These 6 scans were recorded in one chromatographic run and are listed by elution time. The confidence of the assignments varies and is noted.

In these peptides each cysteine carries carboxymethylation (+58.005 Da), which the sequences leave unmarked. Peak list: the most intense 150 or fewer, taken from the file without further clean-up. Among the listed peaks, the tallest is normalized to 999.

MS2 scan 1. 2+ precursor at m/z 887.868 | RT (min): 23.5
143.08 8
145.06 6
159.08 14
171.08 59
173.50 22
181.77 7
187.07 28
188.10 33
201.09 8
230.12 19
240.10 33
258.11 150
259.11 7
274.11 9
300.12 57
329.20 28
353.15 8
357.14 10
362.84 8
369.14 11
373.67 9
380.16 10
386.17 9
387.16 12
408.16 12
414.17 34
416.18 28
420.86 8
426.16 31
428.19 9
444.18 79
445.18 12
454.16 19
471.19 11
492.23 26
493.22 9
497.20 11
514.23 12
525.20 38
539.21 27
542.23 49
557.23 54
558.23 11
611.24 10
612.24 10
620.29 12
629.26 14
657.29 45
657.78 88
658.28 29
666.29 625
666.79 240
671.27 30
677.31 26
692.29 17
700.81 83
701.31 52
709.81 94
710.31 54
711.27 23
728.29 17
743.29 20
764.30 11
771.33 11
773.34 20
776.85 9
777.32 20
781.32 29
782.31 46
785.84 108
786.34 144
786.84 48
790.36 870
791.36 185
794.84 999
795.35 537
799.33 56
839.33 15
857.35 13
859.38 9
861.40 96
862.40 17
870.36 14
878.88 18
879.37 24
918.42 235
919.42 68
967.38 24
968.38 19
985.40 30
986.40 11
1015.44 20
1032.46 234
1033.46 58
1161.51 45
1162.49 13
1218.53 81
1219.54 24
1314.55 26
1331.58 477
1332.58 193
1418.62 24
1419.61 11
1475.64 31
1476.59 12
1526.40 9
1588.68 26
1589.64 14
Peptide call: GEP(+15.99)GSP(+15.99)GENGAP(+15.99)GQM(+15.99)GP(+15.99)R - 75%; alternatively other - 25%
Measured neutral mass: 1773.721 Da
Fragment ions:
492.23 y4
620.29 y5 +Q
677.31 y6 +G
790.36 y7 +P(+15.99)
861.40 y8 +A
918.42 y9 +G
1032.46 y10 +N
1161.51 y11 +E
1218.53 y12 +G
1331.58 y13 +P(+15.99)
666.29 y13++
1418.62 y14 +S
709.81 y14++
1475.64 y15 +G
1588.68 y16 +P(+15.99)
794.84 y16++
187.07 b2 +GE
300.12 b3 +P(+15.99)
357.14 b4 +G
444.18 b5 +S
557.23 b6 +P(+15.99)
743.29 b8 +GE
985.40 b11 +NGA
773.34 y7-NH3
1015.44 y10-NH3
1314.55 y13-NH3
657.29 y13-H2O++
657.78 y13-NH3++
700.81 y14-H2O++
785.84 y16-H2O++
786.34 y16-NH3++
426.16 b5-H2O
539.21 b6-H2O
839.33 b9-H2O
967.38 b11-H2O
159.08 a2
416.18 a5
878.88 p-H2O++
879.37 p-NH3++
143.08 internal-P(+15.99)G-CO
145.06 internal-GS
171.08 internal-P(+15.99)G
201.09 internal-SP(+15.99)
240.10 internal-P(+15.99)GS-H2O
258.11 internal-P(+15.99)GS
387.16 internal-EP(+15.99)GS
414.17 internal-P(+15.99)GEN
471.19 internal-P(+15.99)GENG
542.23 internal-P(+15.99)GENGA
259.11 internal-P(+15.99)GS isotope
445.18 b5 isotope
558.23 b6 isotope
658.28 y13-NH3++ isotope
666.79 y13++ isotope
701.31 y14-H2O++ isotope
710.31 y14++ isotope
786.84 y16-NH3++ isotope
791.36 y7 isotope
795.35 y16++ isotope
862.40 y8 isotope
919.42 y9 isotope
968.38 b11-H2O isotope
986.40 b11 isotope
1033.46 y10 isotope
1219.54 y12 isotope
1332.58 y13 isotope
1419.61 y14 isotope

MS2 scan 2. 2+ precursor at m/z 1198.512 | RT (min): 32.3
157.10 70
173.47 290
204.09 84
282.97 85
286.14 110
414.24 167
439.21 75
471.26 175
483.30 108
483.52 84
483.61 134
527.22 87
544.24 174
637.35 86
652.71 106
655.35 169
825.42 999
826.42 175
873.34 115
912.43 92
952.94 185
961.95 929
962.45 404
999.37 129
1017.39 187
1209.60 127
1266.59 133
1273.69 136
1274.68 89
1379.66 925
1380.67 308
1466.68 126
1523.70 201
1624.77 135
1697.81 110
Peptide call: GDDGEP(+15.99)GQTGSP(+15.99)GPTGEP(+15.99)GPSGPP(+15.99)GK - 35%; alternatively other - 65%
Measured neutral mass: 2395.009 Da
Fragment ions:
414.24 y4
471.26 y5 +G
655.35 y7 +PS
825.42 y9 +P(+15.99)G
1209.60 y13
1379.66 y15 +P(+15.99)G
1466.68 y16 +S
1523.70 y17 +G
1624.77 y18 +T
961.95 y21++ +P(+15.99)GQ
873.34 b9
1017.39 b11 +GS
637.35 y7-H2O
952.94 y21-H2O++
999.37 b11-H2O
544.24 internal-P(+15.99)GQTGS
826.42 y9 isotope
962.45 y21++ isotope
1380.67 y15 isotope

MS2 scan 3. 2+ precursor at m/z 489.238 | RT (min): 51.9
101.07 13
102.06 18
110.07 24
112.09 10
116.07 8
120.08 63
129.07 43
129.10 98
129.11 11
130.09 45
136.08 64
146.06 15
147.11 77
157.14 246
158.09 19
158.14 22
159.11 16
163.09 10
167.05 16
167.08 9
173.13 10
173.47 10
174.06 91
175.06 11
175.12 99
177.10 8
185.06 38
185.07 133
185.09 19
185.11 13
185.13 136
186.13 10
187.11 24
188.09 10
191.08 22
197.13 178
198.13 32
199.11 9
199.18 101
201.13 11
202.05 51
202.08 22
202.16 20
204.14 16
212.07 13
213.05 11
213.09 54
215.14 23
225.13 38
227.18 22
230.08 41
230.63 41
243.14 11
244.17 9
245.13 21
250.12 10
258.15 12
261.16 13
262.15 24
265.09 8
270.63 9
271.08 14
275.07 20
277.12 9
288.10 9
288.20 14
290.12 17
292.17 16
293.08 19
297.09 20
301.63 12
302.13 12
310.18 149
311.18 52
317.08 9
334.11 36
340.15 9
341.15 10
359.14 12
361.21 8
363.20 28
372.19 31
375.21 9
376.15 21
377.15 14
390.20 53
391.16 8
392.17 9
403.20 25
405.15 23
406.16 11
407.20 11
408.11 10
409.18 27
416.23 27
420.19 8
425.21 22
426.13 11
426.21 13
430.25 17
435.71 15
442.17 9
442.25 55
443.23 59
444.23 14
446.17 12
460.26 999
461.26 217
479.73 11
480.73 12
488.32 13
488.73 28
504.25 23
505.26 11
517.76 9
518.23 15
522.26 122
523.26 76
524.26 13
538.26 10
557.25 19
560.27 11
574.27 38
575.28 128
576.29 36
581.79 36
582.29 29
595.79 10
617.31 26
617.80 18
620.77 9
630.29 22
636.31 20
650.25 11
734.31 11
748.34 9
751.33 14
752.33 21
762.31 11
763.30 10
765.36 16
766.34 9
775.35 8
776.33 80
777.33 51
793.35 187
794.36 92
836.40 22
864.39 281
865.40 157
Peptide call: LAW(+31.99)DPTSR - 90%
Mods: dioxidation on W3
Cleavages seen: 7 of 7
Measured neutral mass: 976.461 Da
Fragment ions:
175.12 y1 +R
262.15 y2 +S
363.20 y3 +T
460.26 y4 +P
230.63 y4++
575.28 y5 +D
793.35 y6 +W(+31.99)
864.39 y7 +A
185.13 b2 +LA
403.20 b3 +W(+31.99)
518.23 b4 +D
158.09 y1-NH3
245.13 y2-NH3
442.25 y4-H2O
443.23 y4-NH3
775.35 y6-H2O
776.33 y6-NH3
157.14 a2
375.21 a3
480.73 p-NH3++
185.09 internal-DP-CO
199.11 internal-PT
213.09 internal-DP
290.12 internal-AW(+31.99)
334.11 internal-W(+31.99)D
405.15 internal-AW(+31.99)D
112.09 imm R-NH3
129.11 imm R
158.14 a2 isotope
186.13 b2 isotope
444.23 y4-NH3 isotope
461.26 y4 isotope
576.29 y5 isotope
777.33 y6-NH3 isotope
794.36 y6 isotope
865.40 y7 isotope

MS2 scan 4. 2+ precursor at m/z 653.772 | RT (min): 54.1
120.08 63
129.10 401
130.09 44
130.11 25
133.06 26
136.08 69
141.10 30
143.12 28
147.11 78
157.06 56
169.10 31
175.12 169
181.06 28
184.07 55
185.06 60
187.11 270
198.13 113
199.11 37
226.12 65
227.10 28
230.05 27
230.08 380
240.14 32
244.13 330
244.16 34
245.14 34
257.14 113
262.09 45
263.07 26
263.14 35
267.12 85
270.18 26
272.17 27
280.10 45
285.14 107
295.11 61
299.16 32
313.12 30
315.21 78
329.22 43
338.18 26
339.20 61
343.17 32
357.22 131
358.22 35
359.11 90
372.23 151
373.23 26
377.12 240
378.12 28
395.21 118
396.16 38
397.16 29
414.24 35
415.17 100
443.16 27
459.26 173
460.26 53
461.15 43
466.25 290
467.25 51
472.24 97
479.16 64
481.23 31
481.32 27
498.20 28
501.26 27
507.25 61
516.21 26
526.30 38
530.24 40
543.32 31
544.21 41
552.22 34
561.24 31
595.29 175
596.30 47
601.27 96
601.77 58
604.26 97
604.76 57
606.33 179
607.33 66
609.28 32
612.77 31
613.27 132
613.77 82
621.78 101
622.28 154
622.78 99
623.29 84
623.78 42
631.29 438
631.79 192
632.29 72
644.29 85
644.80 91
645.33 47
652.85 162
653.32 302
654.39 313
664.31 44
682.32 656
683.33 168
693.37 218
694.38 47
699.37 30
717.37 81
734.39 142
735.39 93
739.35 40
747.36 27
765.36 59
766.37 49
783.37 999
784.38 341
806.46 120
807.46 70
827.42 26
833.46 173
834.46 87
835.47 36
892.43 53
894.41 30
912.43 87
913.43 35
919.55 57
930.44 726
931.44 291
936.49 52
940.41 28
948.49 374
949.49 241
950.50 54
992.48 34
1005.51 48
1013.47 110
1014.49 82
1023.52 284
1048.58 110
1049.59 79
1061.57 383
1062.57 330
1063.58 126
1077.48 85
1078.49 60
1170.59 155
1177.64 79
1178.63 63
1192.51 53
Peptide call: NN(+0.98)M(+15.99)FTSEAGYR - 85%; alternatively N(+0.98)NM(+15.99)FTSEAGYR - 15%
Mods: deamidation on N2 and oxidation on M3
Cleavages seen: 10 of 10
Measured neutral mass: 1305.529 Da
Fragment ions (top candidate):
175.12 y1 +R
338.18 y2 +Y
395.21 y3 +G
466.25 y4 +A
595.29 y5 +E
682.32 y6 +S
783.37 y7 +T
930.44 y8 +F
1077.48 y9 +M(+15.99)
1192.51 y10 +N(+0.98)
230.08 b2 +NN(+0.98)
377.12 b3 +M(+15.99)
664.31 y6-H2O
765.36 y7-H2O
912.43 y8-H2O
530.24 y9-H2O++
313.12 b3-CH4SO
359.11 b3-H2O
561.24 b5-CH4SO
621.78 p-CH4SO++
396.16 internal-M(+15.99)FT
120.08 imm F
136.08 imm Y
378.12 b3 isotope
467.25 y4 isotope
596.30 y5 isotope
622.28 p-CH4SO++ isotope
622.78 p-CH4SO++ 2nd isotope
623.29 p-CH4SO++ 3rd isotope
683.33 y6 isotope
766.37 y7-H2O isotope
784.38 y7 isotope
913.43 y8-H2O isotope
931.44 y8 isotope
1078.49 y9 isotope

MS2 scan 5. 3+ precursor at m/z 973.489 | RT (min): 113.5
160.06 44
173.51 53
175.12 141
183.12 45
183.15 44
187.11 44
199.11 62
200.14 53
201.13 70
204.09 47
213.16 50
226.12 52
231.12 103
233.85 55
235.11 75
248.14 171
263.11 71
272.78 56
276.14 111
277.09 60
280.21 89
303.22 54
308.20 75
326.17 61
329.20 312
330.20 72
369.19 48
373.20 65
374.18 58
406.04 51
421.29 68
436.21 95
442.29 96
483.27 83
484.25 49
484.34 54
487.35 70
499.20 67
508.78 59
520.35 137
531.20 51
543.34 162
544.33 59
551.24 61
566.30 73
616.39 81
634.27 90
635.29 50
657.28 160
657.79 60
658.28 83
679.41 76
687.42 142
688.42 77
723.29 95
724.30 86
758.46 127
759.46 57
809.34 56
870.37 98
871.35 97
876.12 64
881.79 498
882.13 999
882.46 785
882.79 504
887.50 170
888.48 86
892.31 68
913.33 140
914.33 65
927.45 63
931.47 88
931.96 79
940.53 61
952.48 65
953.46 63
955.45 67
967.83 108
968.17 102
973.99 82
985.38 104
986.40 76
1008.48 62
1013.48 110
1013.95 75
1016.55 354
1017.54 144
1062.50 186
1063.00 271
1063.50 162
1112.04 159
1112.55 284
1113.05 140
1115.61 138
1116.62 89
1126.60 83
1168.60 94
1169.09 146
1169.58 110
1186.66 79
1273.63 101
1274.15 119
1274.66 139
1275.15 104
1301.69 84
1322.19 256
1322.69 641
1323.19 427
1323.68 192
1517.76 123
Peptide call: QFPPILVVM(+31.99)ASADSEDAVEEAAEALRK - 85%; alternatively other - 15%
Mods: dioxidation on M9
Cleavages seen: 17 of 26
Measured neutral mass: 2917.445 Da
Fragment ions:
303.22 y2 +RK
487.35 y4 +AL
616.39 y5 +E
687.42 y6 +A
758.46 y7 +A
887.50 y8 +E
1016.55 y9 +E
508.78 y9++
1115.61 y10 +V
1186.66 y11 +A
1301.69 y12 +D
1517.76 y14 +SE
931.47 y18++
1062.50 y20++ +VM(+31.99)
1112.04 y21++ +V
1168.60 y22++ +L
1273.63 y24++ +PI
1322.19 y25++ +P
881.79 y25+++
276.14 b2 +QF
373.20 b3 +P
200.14 y3-NH3++
566.30 b5-NH3
248.14 a2
967.83 p-NH3+++
308.20 internal-PPI
421.29 internal-PPIL
520.35 internal-PPILV
688.42 y6 isotope
882.13 y25+++ isotope
882.46 y25+++ 2nd isotope
882.79 y25+++ 3rd isotope
931.96 y18++ isotope
968.17 p-NH3+++ isotope
1017.54 y9 isotope
1063.00 y20++ isotope
1063.50 y20++ 2nd isotope
1112.55 y21++ isotope
1113.05 y21++ 2nd isotope
1116.62 y10 isotope
1169.09 y22++ isotope
1322.69 y25++ isotope
1323.19 y25++ 2nd isotope
1323.68 y25++ 3rd isotope

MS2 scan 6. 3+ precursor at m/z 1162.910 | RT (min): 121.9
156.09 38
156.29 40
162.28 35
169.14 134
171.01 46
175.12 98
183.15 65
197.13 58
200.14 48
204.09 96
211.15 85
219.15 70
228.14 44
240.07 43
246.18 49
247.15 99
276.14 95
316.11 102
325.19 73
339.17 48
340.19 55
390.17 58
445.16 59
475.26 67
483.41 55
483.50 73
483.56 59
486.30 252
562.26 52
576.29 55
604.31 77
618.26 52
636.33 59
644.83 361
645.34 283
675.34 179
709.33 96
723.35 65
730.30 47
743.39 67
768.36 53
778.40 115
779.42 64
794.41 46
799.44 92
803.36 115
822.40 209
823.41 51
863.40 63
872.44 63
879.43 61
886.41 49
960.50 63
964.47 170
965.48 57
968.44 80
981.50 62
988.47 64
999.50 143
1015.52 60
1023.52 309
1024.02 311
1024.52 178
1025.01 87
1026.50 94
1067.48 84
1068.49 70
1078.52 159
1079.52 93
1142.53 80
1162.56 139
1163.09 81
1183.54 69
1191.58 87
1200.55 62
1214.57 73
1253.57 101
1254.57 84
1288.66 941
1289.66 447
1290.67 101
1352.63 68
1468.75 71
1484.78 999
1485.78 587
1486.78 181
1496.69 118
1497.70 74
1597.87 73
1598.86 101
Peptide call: VFLDEAFGFDNTGTFQVLPVPLNGEYEPLEK isolated at M+1 - 98%
Mods: none
Cleavages seen: 15 of 30
Measured neutral mass: 3485.708 Da (M+1 peak)
Fragment ions:
486.30 y4
778.40 y6 +YE
964.47 y8 +GE
1078.52 y9 +N
1191.58 y10 +L
1288.66 y11 +P
644.83 y11++
1484.78 y13 +PV
1597.87 y14 +L
799.44 y14++
247.15 b2 +VF
475.26 b4 +LD
604.31 b5 +E
675.34 b6 +A
822.40 b7 +F
879.43 b8 +G
1026.50 b9 +F
1496.69 b14-H2O
219.15 a2
169.14 internal-PV-CO
183.15 internal-LP-CO
197.13 internal-PV
200.14 internal-QV-CO
211.15 internal-LP
228.14 internal-QV
276.14 internal-FQ
316.11 internal-DEA
325.19 internal-PLN
340.19 internal-EPL
390.17 internal-YEP
645.34 y11++ isotope
823.41 b7 isotope
965.48 y8 isotope
1079.52 y9 isotope
1289.66 y11 isotope
1290.67 y11 2nd isotope
1485.78 y13 isotope
1486.78 y13 2nd isotope
1497.70 b14-H2O isotope
1598.86 y14 isotope

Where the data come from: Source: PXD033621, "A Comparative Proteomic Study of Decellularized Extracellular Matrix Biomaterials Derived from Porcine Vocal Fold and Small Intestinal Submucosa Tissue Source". The sample originates from Sus scrofa. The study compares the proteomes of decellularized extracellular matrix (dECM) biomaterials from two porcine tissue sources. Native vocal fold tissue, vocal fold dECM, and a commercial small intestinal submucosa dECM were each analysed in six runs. Sample details: material: small intestinal submucosa; treatment: decellularized (commercial). Enzyme: trypsin. Data were collected on Orbitrap Fusion.